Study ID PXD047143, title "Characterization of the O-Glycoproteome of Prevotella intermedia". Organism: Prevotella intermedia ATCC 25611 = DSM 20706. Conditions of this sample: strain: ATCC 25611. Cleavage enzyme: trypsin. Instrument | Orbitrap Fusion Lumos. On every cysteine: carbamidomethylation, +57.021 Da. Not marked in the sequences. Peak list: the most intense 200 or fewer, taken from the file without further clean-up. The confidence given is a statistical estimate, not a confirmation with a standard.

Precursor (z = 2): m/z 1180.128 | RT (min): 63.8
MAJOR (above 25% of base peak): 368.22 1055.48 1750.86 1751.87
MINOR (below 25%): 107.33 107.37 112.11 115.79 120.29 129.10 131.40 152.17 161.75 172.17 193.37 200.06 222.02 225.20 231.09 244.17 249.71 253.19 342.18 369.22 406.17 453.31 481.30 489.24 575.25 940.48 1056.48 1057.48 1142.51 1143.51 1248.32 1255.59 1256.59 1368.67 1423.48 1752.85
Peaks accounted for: y10 = 1055.48, y11 = 1142.51, y12 = 1255.59, y13 = 1368.67, y17 = 1750.86, b2 = 253.19, b3 = 368.22, b4 = 481.30, y1-H2O = 129.10, a1 = 112.11, a2 = 225.20, a4 = 453.31, internal PFENS = 575.25, b3 M+1 = 369.22, y10 M+1 = 1056.48, y11 M+1 = 1143.51, y12 M+1 = 1256.59, y17 M+1 = 1751.87
Putative IDs:
- (+26.02)-IIDIKPDGLLLSPFENSGGYGK: toss-up
Neutral mass: 2358.241 Da